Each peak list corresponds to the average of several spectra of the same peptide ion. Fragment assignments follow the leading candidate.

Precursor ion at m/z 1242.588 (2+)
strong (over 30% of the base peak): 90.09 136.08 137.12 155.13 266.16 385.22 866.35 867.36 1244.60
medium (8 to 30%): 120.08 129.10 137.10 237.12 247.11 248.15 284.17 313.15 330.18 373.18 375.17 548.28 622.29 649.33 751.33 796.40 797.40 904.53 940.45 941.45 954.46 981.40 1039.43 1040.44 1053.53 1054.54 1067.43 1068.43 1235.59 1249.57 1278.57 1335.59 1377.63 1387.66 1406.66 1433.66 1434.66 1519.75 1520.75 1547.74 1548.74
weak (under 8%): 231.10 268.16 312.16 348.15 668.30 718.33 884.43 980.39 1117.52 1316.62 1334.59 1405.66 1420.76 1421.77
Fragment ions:
136.08 → immonium Y
330.18 → y(3)-NH3
1387.66 → y(12)
954.46 → y(8)
1117.52 → y(9)
1316.62 → y(11)
Match: KYDAN[Deamidated]N[Deamidated]IYLAAQYTQTYNATR [low]

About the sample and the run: The biological material was derived from Escherichia coli. Which fragmentation method? HCD.